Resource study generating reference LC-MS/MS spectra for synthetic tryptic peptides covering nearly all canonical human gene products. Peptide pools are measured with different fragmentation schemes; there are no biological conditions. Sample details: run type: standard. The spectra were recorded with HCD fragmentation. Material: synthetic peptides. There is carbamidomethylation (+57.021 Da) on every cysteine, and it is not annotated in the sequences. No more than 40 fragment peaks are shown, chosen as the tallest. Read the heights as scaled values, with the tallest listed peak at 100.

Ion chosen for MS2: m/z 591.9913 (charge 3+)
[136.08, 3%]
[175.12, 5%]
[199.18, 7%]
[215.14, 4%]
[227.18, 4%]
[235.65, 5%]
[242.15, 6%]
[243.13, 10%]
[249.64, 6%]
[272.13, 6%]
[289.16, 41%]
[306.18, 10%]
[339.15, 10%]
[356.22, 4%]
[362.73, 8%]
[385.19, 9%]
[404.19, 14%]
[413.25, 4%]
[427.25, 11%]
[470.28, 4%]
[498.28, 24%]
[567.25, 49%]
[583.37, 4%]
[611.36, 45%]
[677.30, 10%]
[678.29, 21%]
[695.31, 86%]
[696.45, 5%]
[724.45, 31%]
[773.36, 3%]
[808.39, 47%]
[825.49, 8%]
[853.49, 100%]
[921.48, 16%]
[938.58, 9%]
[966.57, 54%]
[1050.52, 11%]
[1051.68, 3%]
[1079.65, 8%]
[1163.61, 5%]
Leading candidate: RNNILLELIQYDNR
Conf.: 0.99
Molecular formula: C77H128N24O24; Precursor neutral mass: 1772.952 Da
Peak labels:
853.49	b7
695.31	y5
966.57	b8
567.25	y4
808.39	y6
611.36	b5
289.16	y2
724.45	b6
498.28	b4
678.29	y5-NH3
921.48	y7
404.19	y3
1050.52	y8
427.25	b7++
677.30	y5-H2O
306.18	b5++
243.13	int(LE)
339.15	y5-H2O++
385.19	b3
938.58	a8
1079.65	b9
825.49	a7
362.73	b6++
199.18	int(IL-CO)
249.64	b4++
272.13	y2-NH3
242.15	int(IQ)
1163.61	y9
696.45	a6
175.12	y1
583.37	a5
470.28	a4
227.18	int(IL)
356.22	int(LLE)
215.14	int(LE-CO)
136.08	imm(Y)